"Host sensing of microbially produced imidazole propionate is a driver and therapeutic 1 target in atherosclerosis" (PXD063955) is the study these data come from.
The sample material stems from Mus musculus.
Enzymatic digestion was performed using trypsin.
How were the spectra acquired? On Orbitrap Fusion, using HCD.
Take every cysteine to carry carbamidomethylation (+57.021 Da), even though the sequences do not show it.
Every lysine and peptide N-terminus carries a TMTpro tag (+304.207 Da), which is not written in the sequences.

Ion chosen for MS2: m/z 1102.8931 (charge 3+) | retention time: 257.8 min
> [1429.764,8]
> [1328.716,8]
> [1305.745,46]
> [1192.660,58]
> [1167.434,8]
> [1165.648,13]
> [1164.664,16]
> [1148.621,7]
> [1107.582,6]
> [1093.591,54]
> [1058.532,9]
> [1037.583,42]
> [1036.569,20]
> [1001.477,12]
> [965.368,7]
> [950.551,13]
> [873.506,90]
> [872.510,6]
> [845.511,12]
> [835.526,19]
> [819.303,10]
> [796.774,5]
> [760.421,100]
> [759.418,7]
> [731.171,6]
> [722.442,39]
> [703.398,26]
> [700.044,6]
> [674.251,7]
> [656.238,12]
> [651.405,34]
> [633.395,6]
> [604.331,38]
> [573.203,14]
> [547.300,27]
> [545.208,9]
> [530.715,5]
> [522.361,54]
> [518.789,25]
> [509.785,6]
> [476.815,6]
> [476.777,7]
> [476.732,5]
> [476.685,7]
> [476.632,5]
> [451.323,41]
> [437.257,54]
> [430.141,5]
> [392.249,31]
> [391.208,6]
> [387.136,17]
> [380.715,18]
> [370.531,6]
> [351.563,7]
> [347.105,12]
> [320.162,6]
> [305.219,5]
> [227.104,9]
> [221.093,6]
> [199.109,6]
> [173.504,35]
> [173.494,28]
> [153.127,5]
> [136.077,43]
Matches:
1. SPDVGLYGVIPECGETYQSDLAEAK (99%)
Chemical formula: C133[13C]14H230N30[15N]4O49S
Calculated monoisotopic mass: 3305.6623 Da
Mass error: -1.5 ppm
Share of listed intensity explained: 72%
Backbone bonds with an ion: 19 of 24
Explained peaks: 451.32 (y1 +K), 522.36 (y2 +A), 651.41 (y3 +E), 722.44 (y4 +A), 835.53 (y5 +L), 950.55 (y6 +D), 1037.58 (y7 +S), 1165.65 (y8 +Q), 1328.72 (y9 +Y), 1429.76 (y10 +T), 1001.48 (y15^2+), 392.25 (b1 +S), 604.33 (b3 +PD), 703.40 (b4 +V), 760.42 (b5 +G), 873.51 (b6 +L), 1036.57 (b7 +Y), 1093.59 (b8 +G), 1192.66 (b9 +V), 1305.75 (b10 +I), 633.40 (y3-H2O), 1148.62 (y8-NH3), 845.51 (a6), 1164.66 (a9), 199.11 (int PE-CO), 221.09 (int YG), 227.10 (int PE), 320.16 (int YGV), 347.11 (int ECG), 387.14 (int PEC), 573.20 (int PECGE), 674.25 (int PECGET), 136.08 (imm Y), 305.22 (whole tag)